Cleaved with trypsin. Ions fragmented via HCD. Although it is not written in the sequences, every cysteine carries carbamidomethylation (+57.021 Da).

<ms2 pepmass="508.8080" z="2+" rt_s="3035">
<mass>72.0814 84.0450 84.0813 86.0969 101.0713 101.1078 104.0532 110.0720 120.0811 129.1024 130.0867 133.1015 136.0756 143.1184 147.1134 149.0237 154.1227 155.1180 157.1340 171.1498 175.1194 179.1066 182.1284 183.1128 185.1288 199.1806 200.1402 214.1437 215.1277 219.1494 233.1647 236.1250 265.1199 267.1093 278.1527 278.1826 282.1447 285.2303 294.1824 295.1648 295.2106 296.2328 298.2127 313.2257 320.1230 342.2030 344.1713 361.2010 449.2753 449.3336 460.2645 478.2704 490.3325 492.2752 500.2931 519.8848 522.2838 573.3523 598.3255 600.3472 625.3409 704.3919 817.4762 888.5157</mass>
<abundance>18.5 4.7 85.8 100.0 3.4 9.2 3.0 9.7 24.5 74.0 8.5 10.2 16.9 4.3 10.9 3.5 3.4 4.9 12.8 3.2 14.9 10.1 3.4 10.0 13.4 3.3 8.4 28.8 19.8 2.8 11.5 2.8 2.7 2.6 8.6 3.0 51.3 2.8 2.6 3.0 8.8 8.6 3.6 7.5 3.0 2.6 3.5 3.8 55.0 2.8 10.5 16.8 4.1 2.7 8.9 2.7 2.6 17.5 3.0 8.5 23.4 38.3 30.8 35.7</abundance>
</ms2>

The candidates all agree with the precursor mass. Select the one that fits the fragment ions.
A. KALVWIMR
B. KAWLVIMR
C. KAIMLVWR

Select C (KAIMLVWR). A count of matched b and y ions gives 6 for A, 4 for B and 9 for C.

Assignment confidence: firm, 99%
Interpreted peaks: immonium V at 72.08; immonium K-NH3 at 84.08; immonium L/I at 86.10; a1 at 101.11; immonium M at 104.05; y1 at 175.12; b2-H2O at 182.13; b2-NH3 at 183.11; b2 at 200.14; a3 at 285.23; b3-H2O at 295.21; b3 at 313.23; y2-NH3 at 344.17; y2 at 361.20; y3 at 460.26; parent-NH3²⁺ at 500.29; y4 at 573.35; y5 at 704.39; y6 at 817.48; y7 at 888.52